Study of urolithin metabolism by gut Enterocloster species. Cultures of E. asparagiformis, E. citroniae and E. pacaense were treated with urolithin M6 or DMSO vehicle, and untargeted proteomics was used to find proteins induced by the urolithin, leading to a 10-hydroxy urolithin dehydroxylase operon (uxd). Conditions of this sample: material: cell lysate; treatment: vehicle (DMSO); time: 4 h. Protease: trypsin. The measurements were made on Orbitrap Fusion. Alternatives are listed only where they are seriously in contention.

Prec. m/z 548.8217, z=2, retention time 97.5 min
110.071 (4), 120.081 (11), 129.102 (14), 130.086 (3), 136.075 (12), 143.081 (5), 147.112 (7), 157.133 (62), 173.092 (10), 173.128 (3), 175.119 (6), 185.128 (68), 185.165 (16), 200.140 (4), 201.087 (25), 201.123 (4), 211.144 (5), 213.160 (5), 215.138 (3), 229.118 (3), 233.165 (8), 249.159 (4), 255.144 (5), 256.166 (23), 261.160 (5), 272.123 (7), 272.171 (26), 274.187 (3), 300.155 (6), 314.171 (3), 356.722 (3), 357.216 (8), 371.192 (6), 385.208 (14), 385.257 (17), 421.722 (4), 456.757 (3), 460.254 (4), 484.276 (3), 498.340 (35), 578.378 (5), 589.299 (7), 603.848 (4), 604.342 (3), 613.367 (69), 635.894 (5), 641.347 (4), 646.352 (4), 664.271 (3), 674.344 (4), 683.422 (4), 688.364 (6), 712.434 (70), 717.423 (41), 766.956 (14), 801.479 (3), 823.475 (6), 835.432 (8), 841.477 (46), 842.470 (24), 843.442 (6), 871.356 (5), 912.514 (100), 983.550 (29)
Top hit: LAAEVDLLPR, almost certain, 99%
Modifications: none | Calculated mass: 1095.6288 Da | Intensity explained: 71% | Bonds covered: 9 of 9 | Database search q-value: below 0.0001 | Neutral mass: 1095.629 Da
Fragment ions: {"int. AA": 143.081, "a2": 157.133, "int. AE-CO": 173.092, "y1": 175.119, "b2": 185.128, "int. AE": 201.087, "int. EV-CO": 201.123, "int. LP": 211.144, "int. EV": 229.118, "y2-NH3": 255.144, "b3": 256.166, "int. AAE": 272.123, "y2": 272.171, "int. AEV": 300.155, "y6++": 356.722, "a4": 357.216, "int. AAEV": 371.192, "b4": 385.208, "y3": 385.257, "y8++": 456.757, "b5": 484.276, "y4": 498.340, "y5": 613.367, "y6": 712.434, "y7": 841.477, "y8": 912.514, "y9": 983.550}